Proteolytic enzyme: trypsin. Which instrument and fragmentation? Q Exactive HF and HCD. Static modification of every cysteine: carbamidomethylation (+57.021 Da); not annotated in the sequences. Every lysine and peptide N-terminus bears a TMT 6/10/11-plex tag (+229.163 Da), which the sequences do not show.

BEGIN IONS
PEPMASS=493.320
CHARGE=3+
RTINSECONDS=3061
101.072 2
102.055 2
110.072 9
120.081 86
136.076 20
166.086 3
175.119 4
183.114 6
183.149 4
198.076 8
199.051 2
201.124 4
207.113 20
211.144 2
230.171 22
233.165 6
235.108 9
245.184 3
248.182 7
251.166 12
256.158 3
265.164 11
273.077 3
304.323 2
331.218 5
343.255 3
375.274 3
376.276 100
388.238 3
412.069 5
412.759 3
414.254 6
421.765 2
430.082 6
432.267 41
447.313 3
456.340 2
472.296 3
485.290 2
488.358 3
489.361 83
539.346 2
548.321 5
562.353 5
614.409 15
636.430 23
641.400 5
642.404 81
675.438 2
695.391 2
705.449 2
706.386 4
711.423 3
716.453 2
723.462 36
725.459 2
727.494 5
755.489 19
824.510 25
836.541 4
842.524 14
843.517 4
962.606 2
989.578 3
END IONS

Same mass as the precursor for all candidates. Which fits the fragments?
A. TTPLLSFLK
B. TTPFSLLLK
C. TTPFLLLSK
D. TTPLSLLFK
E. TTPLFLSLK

A. Counting the matched b and y ions gives 11 for A, 6 for B, 3 for C, 7 for D and 8 for E.

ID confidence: 99%
Assignments:
immonium F 120.081
internal-LS-18 183.114
internal-PL-28 183.149
internal-LS 201.124
internal-SF-28 207.113
internal-PL 211.144
whole tag 230.171
internal-SF 235.108
y2^2 245.184
b1 331.218
y1 376.276
b2-18 414.254
b2 432.267
y2 489.361
a4 614.409
y3 636.430
b4 642.404
y4-18 705.449
y4 723.462
a5 727.494
b5 755.489
b6-18 824.510
y5 836.541
b6 842.524